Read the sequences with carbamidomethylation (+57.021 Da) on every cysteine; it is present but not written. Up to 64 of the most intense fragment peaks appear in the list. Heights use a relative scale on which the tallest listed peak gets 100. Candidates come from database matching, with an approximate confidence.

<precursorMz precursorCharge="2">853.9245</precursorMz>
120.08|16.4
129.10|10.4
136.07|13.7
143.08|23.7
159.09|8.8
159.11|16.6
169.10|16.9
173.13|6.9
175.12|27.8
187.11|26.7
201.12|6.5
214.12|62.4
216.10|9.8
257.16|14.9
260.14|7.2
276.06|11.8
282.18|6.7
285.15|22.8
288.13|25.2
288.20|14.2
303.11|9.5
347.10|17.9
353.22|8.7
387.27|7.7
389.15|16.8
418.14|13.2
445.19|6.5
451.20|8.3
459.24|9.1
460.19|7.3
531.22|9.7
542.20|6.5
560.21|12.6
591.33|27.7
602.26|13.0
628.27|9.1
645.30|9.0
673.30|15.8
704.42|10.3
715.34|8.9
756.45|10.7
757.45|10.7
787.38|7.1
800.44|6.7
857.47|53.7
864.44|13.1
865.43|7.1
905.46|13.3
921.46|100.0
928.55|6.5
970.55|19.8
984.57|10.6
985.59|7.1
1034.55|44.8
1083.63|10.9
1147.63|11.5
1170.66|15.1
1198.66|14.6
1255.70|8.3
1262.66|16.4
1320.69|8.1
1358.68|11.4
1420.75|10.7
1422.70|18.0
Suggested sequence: AAAACDLLGCLGM[+15.9949]VIR 99%
Formula: C70H123N21O22S3
Precursor error: +1.8 ppm
Explained intensity: 66%
Backbone bonds with an ion: 13 of 15
Species: Homo sapiens
Residues the ladder does not order: G12-M13
Fragment ions: b2 143.08, y1 175.12, b3 214.12, a4 257.16, int(CD) 276.06, b4 285.15, y2 288.20, int(AAC) 303.11, int(ACD) 347.10, y3 387.27, int(CDL) 389.15, int(AACD) 418.14, b5 445.19, int(ACDL) 460.19, b6-H2O 542.20, b6 560.21, y5 591.33, a7 645.30, b7 673.30, y6 704.42, y7-CH4SO 800.44, y8-CH4SO 857.47, y7 864.44, y7 13C 865.43, y8 921.46, y9-CH4SO 970.55, y9 1034.55, y10-CH4SO 1083.63, y10 1147.63, y11-CH4SO 1198.66, y11 1262.66, y12-CH4SO 1358.68, y12 1422.70

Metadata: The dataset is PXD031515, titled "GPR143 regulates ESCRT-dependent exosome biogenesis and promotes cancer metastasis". The sample was obtained from Homo sapiens. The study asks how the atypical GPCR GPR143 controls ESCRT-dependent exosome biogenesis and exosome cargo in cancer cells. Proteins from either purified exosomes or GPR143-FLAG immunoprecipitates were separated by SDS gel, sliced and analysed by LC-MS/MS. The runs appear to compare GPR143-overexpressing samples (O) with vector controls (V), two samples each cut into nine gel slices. The mass spectrometer used for acquisition was Q Exactive.